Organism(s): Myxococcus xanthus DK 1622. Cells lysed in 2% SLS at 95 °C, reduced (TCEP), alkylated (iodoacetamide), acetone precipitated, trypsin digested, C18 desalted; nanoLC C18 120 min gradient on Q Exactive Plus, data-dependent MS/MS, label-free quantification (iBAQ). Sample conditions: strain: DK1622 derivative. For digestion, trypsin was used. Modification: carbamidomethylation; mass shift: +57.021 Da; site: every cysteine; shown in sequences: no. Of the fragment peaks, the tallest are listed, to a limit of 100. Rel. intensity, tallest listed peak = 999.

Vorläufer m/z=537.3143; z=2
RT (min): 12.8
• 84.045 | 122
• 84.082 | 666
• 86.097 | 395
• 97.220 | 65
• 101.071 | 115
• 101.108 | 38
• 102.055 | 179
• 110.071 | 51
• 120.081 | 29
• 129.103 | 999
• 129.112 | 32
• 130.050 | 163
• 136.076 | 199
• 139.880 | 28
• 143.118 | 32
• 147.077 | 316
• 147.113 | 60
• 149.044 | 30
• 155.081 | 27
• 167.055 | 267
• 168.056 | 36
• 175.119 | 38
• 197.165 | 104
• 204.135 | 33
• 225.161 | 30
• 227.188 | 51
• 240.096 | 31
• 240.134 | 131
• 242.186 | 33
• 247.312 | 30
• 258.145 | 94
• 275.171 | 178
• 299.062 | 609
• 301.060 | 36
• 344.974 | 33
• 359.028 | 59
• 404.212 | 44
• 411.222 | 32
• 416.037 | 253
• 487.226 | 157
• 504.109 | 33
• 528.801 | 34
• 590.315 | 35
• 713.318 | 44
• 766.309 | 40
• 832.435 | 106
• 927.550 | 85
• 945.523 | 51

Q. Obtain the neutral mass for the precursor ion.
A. Neutral mass = 2 × (m/z − 1.00728) = 1072.614 Da.

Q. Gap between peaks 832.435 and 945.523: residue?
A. Peak-to-peak difference 113.088; matches leucine or isoleucine (L/I), residue mass 113.084.

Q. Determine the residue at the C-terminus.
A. Glutamine, i.e. Q.

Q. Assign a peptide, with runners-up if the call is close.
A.
#1 KLLESVEKQ: 0.99

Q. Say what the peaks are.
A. 84.08 immonium K-NH3, 86.10 immonium L/I, 147.08 y1, 102.06 immonium E, 275.17 y2, 130.05 y1-NH3, 84.05 immonium E-H2O, 101.07 immonium Q, 832.44 y7, 258.15 y2-NH3, 927.55 b8, 945.52 y8, 404.21 y3, 101.11 a1, 590.32 y5, 528.80 precursor-NH3 2+, 242.19 b2, 225.16 b2-NH3

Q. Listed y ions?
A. y1, y2, y3, y5, y7 and y8.

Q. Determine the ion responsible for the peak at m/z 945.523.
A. The identity of the m/z 945.523 peak is y8: the last 8 residues (LLESVEKQ), charge 1+.

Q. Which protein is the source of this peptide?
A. Uncharacterized protein (MXAN_7038, Q1CWS2), residues 222 to 230.

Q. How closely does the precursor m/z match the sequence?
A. Since the calculated m/z is 537.3137, the error works out to +1.1 ppm.